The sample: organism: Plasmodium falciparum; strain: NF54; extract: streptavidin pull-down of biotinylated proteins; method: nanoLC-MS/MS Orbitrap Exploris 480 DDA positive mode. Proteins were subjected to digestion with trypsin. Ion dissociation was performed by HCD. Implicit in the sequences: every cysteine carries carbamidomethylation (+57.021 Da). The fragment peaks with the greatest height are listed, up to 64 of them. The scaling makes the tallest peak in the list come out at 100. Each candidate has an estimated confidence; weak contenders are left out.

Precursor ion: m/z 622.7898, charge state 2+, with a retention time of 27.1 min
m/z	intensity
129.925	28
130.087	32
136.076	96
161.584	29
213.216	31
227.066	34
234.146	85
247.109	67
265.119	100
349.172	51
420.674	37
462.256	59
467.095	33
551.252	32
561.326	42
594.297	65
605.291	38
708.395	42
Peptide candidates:
1. EYEDFVLN[+0.9840]SK | 0.99
Mods: deamidation on N8 | Molecular formula: C56H81N11O21 | Calculated mass: 1243.5608 Da | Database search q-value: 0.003 | Order taken from the database: E1-D4, S9-K10
What each peak is:
ion	m/z
y1-NH3	130.09
imm Y	136.08
y2	234.15
a2	265.12
y3	349.17
y4	462.26
y5	561.33
y6	708.40